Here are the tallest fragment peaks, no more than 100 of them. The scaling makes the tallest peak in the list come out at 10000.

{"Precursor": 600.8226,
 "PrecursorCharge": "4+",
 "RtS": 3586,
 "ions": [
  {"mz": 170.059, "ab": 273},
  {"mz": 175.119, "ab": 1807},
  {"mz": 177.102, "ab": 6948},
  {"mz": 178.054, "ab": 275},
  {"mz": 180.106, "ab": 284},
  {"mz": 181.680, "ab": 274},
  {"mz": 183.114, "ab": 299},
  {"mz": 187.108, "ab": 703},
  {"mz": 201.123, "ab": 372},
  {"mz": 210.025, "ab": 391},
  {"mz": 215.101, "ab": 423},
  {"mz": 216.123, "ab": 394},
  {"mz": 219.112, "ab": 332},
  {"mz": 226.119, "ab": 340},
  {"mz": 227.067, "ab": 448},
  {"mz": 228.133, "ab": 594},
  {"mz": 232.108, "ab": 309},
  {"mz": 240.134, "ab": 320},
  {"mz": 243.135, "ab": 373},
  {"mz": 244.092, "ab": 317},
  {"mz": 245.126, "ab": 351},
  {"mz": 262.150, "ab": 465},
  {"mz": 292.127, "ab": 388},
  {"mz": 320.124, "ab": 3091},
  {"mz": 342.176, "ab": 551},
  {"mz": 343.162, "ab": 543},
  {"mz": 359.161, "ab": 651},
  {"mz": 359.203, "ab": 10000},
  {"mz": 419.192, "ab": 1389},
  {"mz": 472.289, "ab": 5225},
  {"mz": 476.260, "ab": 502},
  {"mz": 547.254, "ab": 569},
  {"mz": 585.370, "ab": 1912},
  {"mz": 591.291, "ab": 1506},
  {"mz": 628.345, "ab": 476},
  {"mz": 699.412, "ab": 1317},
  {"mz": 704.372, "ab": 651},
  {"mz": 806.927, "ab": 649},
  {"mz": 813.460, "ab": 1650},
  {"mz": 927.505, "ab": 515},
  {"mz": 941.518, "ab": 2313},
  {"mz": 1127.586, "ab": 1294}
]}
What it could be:
- (+57.02)-FDVQLKDLEKWQNNLLPSR - 0.70
What each peak is:
ion	m/z
y1	175.119
a1	177.102
y3(2+)	180.106
DV-CO internal	187.108
DV internal	215.101
y4-NH3(2+)	228.133
LE internal	243.135
y2-NH3	245.126
y2	262.150
a2	292.127
b2	320.124
y3-NH3	342.176
DVQ internal	343.162
y3	359.203
b3	419.192
y4	472.289
b4	547.254
y5	585.370
y10(2+)	628.345
y6	699.412
y13(2+)	806.927
y7	813.460
y15(2+)	927.505
y8	941.518
y9	1127.586

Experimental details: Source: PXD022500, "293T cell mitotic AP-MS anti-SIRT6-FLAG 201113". This one is from Homo sapiens. Protein digestion was performed with trypsin. These are HCD spectra acquired on Q Exactive HF.